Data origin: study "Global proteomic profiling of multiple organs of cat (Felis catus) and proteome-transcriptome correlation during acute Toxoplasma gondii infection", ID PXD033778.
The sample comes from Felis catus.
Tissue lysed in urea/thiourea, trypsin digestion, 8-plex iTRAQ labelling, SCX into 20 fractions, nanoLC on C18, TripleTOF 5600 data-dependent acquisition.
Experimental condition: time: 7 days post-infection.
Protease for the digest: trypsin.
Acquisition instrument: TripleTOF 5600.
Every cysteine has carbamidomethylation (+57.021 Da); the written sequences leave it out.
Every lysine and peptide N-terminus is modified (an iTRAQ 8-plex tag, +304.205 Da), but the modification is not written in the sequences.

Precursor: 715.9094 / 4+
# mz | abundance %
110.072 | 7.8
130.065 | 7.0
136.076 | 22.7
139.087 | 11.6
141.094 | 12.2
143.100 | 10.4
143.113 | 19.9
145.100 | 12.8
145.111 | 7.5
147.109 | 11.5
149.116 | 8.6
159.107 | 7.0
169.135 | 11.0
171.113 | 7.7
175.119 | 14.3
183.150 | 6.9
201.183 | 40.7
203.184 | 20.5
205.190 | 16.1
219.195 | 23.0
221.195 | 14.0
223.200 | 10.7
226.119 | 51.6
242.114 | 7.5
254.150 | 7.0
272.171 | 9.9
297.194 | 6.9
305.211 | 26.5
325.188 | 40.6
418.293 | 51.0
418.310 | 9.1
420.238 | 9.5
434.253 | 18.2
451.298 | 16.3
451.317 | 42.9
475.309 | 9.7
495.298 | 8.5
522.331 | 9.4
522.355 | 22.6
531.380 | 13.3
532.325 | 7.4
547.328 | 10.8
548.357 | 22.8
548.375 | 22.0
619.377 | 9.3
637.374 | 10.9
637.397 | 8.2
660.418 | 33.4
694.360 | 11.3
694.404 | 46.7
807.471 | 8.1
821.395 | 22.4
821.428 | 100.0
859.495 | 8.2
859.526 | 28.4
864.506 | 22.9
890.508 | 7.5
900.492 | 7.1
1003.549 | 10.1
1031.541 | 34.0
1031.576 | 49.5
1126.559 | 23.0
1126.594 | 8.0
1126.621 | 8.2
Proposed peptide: LGGSSDPLPQVIGLTASVGIGDAK
How sure: 0.90
Other candidates: none close
PTMs: only the fixed ones | Error: -2.9 ppm | Bonds covered: 10 of 23 | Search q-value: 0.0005 | From protein: RNA helicase (DNAI3, A0ABI7X8E1) | Position in protein: 349-372 | Protein's organism: Felis catus | Precursor neutral mass: 2859.608 Da
Matched peaks:
* 821.43 = b6
* 418.29 = b1
* 1031.58 = b8
* 694.40 = y4
* 451.32 = y1
* 325.19 = internal-PQV
* 305.21 = cleaved tag
* 864.51 = y6
* 522.36 = y2
* 637.37 = y3
* 475.31 = b2
* 619.38 = b4